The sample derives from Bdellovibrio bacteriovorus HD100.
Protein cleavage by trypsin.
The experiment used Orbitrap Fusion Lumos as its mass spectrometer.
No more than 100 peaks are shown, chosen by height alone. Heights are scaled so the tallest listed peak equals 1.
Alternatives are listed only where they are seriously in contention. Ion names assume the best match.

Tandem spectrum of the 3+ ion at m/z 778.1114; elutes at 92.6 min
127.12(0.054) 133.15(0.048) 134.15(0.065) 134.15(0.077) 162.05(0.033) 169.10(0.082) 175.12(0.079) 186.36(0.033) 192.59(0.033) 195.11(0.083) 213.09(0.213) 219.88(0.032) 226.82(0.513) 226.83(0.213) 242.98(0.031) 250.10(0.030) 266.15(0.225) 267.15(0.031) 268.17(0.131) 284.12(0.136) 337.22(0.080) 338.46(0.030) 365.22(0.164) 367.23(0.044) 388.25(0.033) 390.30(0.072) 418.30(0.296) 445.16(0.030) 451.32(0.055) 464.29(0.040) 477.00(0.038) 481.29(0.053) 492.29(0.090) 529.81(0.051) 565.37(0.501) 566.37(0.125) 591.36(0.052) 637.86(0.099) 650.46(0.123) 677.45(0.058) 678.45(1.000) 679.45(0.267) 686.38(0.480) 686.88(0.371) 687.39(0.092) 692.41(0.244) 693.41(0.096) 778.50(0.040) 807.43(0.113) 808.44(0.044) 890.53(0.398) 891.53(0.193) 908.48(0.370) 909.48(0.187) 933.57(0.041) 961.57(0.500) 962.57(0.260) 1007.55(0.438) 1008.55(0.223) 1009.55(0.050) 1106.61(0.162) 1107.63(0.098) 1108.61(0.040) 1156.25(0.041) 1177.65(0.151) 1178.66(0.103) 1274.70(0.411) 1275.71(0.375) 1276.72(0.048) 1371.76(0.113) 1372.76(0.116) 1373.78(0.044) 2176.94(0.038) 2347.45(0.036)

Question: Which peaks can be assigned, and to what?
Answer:
mz,ion
175.12,y1+
492.29,y4+
591.36,y5+
692.41,y6+
807.43,y7+
908.48,y8+
1007.55,y9+
1106.61,y10+
1177.65,y11+
1274.70,y12+
637.86,y12++
1371.76,y13+
686.38,y13++
418.30,b1+
565.37,b2+
678.45,b3+
890.53,b5+
961.57,b6+
390.30,a1+
650.46,a3+
933.57,a6+
169.10,int(AP)
195.11,int(PP)
213.09,int(PD)
266.15,int(APP)
268.17,int(PAV)
284.12,int(PDA)
365.22,int(PPAV)
367.23,int(PAVV)
464.29,int(PPAVV)
127.12,reporter
133.15,reporter
134.15,reporter
134.15,reporter
267.15,int(APP) isotope
566.37,b2+ isotope
679.45,b3+ isotope
686.88,y13++ isotope
687.39,y13++ 2nd isotope
693.41,y6+ isotope
808.44,y7+ isotope
891.53,b5+ isotope
909.48,y8+ isotope
962.57,b6+ isotope
1008.55,y9+ isotope
1009.55,y9+ 2nd isotope
1178.66,y11+ isotope
1275.71,y12+ isotope
1372.76,y13+ isotope
1373.78,y13+ 2nd isotope

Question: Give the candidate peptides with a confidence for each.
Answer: (+304.21)-IFLPDAPPAVVTDTVGFIR
Match confidence: 0.99
Alternative assignments: none found